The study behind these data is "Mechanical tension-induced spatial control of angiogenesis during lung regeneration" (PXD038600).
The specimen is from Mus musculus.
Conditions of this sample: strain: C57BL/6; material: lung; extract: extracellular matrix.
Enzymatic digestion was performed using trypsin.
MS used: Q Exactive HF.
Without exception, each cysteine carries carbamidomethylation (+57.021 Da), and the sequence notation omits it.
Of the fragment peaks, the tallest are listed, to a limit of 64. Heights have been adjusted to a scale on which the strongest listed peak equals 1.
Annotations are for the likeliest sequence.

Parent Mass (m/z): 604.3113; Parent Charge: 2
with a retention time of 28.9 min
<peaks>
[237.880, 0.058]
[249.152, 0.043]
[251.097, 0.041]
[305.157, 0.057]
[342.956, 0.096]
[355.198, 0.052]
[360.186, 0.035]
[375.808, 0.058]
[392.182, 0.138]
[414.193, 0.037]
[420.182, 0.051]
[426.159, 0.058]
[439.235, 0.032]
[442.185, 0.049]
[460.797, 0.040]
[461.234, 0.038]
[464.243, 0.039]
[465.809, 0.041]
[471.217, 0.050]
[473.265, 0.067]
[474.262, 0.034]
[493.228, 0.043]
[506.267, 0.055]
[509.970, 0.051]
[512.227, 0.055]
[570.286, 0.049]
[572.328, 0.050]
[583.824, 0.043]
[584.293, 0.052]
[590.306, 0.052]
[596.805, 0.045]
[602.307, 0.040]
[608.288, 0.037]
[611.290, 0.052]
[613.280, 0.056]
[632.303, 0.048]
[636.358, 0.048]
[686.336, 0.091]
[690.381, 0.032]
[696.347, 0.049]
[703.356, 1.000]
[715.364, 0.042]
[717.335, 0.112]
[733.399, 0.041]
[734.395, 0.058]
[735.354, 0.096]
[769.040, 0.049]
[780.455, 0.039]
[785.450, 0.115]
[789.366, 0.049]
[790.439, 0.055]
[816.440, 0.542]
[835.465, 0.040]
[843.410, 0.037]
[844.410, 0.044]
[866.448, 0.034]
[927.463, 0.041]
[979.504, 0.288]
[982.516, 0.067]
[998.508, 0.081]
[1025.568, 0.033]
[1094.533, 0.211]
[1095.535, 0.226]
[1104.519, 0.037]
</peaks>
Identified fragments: {"y6": 703.356, "y7": 816.440, "y8": 979.504, "y9 isotope": 1095.535, "y9": 1094.533, "b3": 392.182, "b6-H2O": 717.335, "b6": 735.354, "y6-NH3": 686.336, "y4": 473.265, "y3-NH3": 355.198, "y5-H2O": 584.293, "internal DYLT": 493.228, "y5": 602.307}
Assignment: LDYLTETQPK [secure]
Chemical formula: C54H86N12O19; Calculated monoisotopic mass: 1206.6132 Da; Precursor mass error: -4.3 ppm; Explained intensity: 55%; Bond coverage: 6 of 9; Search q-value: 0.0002; Organism: Mus musculus; Stretches of unproven order: T7-K10